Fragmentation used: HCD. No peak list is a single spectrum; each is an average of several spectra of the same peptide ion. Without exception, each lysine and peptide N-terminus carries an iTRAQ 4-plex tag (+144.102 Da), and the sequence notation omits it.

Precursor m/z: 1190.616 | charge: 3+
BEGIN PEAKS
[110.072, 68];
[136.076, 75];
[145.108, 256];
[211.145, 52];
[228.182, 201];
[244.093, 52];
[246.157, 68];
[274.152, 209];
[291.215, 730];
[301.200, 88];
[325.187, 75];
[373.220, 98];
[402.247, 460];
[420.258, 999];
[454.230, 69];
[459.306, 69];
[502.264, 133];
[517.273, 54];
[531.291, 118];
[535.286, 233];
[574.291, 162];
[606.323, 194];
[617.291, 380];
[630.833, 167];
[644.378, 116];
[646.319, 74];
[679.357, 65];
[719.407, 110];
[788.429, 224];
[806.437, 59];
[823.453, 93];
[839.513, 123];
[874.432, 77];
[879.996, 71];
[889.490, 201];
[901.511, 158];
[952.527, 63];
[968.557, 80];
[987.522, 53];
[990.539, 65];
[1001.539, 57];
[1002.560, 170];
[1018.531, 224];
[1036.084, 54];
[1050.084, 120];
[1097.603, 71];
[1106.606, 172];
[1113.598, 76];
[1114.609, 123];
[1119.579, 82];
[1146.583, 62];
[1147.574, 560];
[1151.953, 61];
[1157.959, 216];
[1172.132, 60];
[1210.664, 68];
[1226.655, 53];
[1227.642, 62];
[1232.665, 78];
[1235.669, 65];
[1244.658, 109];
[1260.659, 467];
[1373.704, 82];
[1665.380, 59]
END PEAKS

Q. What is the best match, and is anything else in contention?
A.
#1 EVEDKEEIPINELKENQTIS(+79.97)LADEK (high)

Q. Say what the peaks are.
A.
- 291.215: y1
- 420.258: y2
- 535.286: y3
- 606.323: y4
- 719.407: y5
- 274.152: b1
- 373.220: b2
- 502.264: b3
- 617.291: b4
- 889.490: b5
- 1018.531: b6
- 1147.574: b7
- 574.291: b7++
- 1260.659: b8
- 630.833: b8++
- 679.357: b9++
- 1050.084: b14++
- 1114.609: b15++
- 1235.669: b17++
- 402.247: y2-H2O
- 517.273: y3-H2O
- 788.429: y6-H3PO4
- 901.511: y7-H3PO4
- 1002.560: y8-H3PO4
- 1244.658: y10-H3PO4
- 1373.704: y11-H3PO4
- 823.453: y12-H3PO4++
- 879.996: y13-H3PO4++
- 1106.606: y17-H3PO4++
- 1146.583: y17-H2O++
- 1226.655: b17-H2O++
- 246.157: a1
- 990.539: a6
- 1119.579: a7
- 1232.665: a8
- 1157.959: precursor-H3PO4+++
- 211.145: internal IP
- 244.093: internal NE
- 325.187: internal PIN
- 454.230: internal PINE
- 531.291: internal KEE
- 644.378: internal KEEI
- 646.319: internal EDKE
- 839.513: internal PINELK
- 145.108: intact tag

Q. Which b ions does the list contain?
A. b1, b2, b3, b4, b5, b6, b7, b8, b9, b14, b15 and b17.

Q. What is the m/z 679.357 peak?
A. The signal at m/z 679.357 is annotated b9++: the first 9 residues (EVEDKEEIP), charge 2+.